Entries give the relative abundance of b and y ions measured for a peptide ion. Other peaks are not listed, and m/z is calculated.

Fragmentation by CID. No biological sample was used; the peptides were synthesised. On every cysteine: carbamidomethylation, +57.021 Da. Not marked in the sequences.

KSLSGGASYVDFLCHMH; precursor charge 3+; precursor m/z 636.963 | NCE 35
* 216.1343|2 [b2+]
* 237.1396|1 [b5++]
* 287.1172|8 [y2+]
* 292.6070|6 [y4++]
* 301.1689|3 [b7++]
* 329.2183|4 [b3+]
* 349.1491|11 [y5++]
* 416.2504|4 [b4+]
* 422.6833|32 [y6++]
* 424.1761|16 [y3+]
* 426.2165|5 [b9++]
* 473.2718|4 [b5+]
* 475.7507|2 [b10++]
* 480.1967|23 [y7++]
* 529.7310|16 [y8++]
* 530.2933|13 [b6+]
* 533.2642|15 [b11++]
* 584.2068|73 [y4+]
* 601.3304|21 [b7+]
* 606.7984|14 [b12++]
* 611.2626|14 [y9++]
* 663.3405|8 [b13++]
* 688.3624|21 [b8+]
* 690.2972|3 [y11++]
* 697.2908|44 [y5+]
* 743.3558|6 [b14++]
* 747.3187|24 [y13++]
* 790.8347|38 [y14++]
* 811.8852|17 [b15++]
* 844.3593|28 [y6+]
* 847.3767|36 [y15++]
* 851.4258|51 [b9+]
* 877.4055|73 [b16++]
* 890.8927|100 [y16++]
* 950.4942|15 [b10+]
* 959.3862|65 [y7+]
* 1058.4546|12 [y8+]
* 1065.5211|28 [b11+]
* 1212.5895|9 [b12+]
* 1221.5179|2 [y9+]
* 1308.5500|3 [y10+]
* 1325.6736|2 [b13+]
* 1379.5872|1 [y11+]
* 1436.6085|1 [y12+]
* 1485.7042|1 [b14+]

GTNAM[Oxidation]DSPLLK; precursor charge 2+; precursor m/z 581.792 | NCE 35
* 260.1969|13 [y2+]
* 273.1194|4 [b3+]
* 279.1865|1 [y5++]
* 344.1565|16 [b4+]
* 373.2809|3 [y3+]
* 410.2177|5 [y7++]
* 445.7362|4 [y8++]
* 470.3337|61 [y4+]
* 491.1919|18 [b5+]
* 502.7577|100 [y9++]
* 553.2816|7 [y10++]
* 557.3657|37 [y5+]
* 606.2188|12 [b6+]
* 672.3926|47 [y6+]
* 693.2509|17 [b7+]
* 790.3036|2 [b8+]
* 819.4280|58 [y7+]
* 890.4652|29 [y8+]
* 903.3876|9 [b9+]
* 1004.5081|9 [y9+]
* 1016.4717|33 [b10+]
* 1105.5558|1 [y10+]

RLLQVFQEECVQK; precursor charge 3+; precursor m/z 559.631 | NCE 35
* 256.1712|4 [b4++]
* 267.6389|1 [y4++]
* 270.1924|1 [b2+]
* 275.1714|11 [y2+]
* 305.7054|12 [b5++]
* 332.1602|1 [y5++]
* 374.2398|6 [y3+]
* 379.2396|51 [b6++]
* 383.2765|7 [b3+]
* 396.6815|9 [y6++]
* 443.2689|53 [b7++]
* 460.7108|21 [y7++]
* 507.7902|47 [b8++]
* 511.3351|26 [b4+]
* 534.2449|46 [y8++]
* 534.2704|46 [y4+]
* 572.3115|10 [b9++]
* 583.7792|6 [y9++]
* 610.4035|100 [b5+]
* 647.8085|3 [y10++]
* 652.3268|13 [b10++]
* 663.3130|38 [y5+]
* 701.8610|36 [b11++]
* 704.3505|2 [y11++]
* 757.4719|32 [b6+]
* 765.8903|78 [b12++]
* 792.3557|54 [y6+]
* 885.5305|13 [b7+]
* 920.4142|48 [y7+]
* 1014.5731|2 [b8+]
* 1067.4827|4 [y8+]
* 1143.6157|1 [b9+]
* 1166.5510|1 [y9+]
* 1303.6464|1 [b10+]

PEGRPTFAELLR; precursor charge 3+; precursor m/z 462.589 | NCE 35
* 175.1190|5 [y1+]
* 201.1472|2 [y3++]
* 220.6162|2 [b4++]
* 227.1026|8 [b2+]
* 265.6685|1 [y4++]
* 269.1426|1 [b5++]
* 284.1241|1 [b3+]
* 288.2030|4 [y2+]
* 301.1870|1 [y5++]
* 319.6665|3 [b6++]
* 374.7213|1 [y6++]
* 393.2007|6 [b7++]
* 401.2871|14 [y3+]
* 428.7192|8 [b8++]
* 440.2252|6 [b4+]
* 473.7715|2 [y8++]
* 493.2405|12 [b9++]
* 530.3297|15 [y4+]
* 537.2780|3 [b5+]
* 549.7825|6 [b10++]
* 551.8220|2 [y9++]
* 580.3328|95 [y10++]
* 601.3668|14 [y5+]
* 606.3246|2 [b11++]
* 638.3256|2 [b6+]
* 644.8541|100 [y11++]
* 748.4352|3 [y6+]
* 785.3940|3 [b7+]
* 849.4828|1 [y7+]
* 856.4312|1 [b8+]
* 946.5356|4 [y8+]
* 985.4738|2 [b9+]
* 1098.5579|1 [b10+]
* 1102.6367|1 [y9+]

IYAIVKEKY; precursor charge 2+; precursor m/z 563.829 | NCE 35
* 182.0812|17 [y1+]
* 277.1547|54 [b2+]
* 284.1605|3 [y4++]
* 310.1761|10 [y2+]
* 333.6947|1 [y5++]
* 348.1918|49 [b3+]
* 390.2367|4 [y6++]
* 409.2445|7 [b7++]
* 425.7553|42 [y7++]
* 439.2187|9 [y3+]
* 461.2758|11 [b4+]
* 473.2920|73 [b8++]
* 507.2870|58 [y8++]
* 567.3137|1 [y4+]
* 666.3821|56 [y5+]
* 688.4392|2 [b6+]
* 779.4662|32 [y6+]
* 817.4818|18 [b7+]
* 850.5033|100 [y7+]
* 945.5768|32 [b8+]
* 1013.5666|10 [y8+]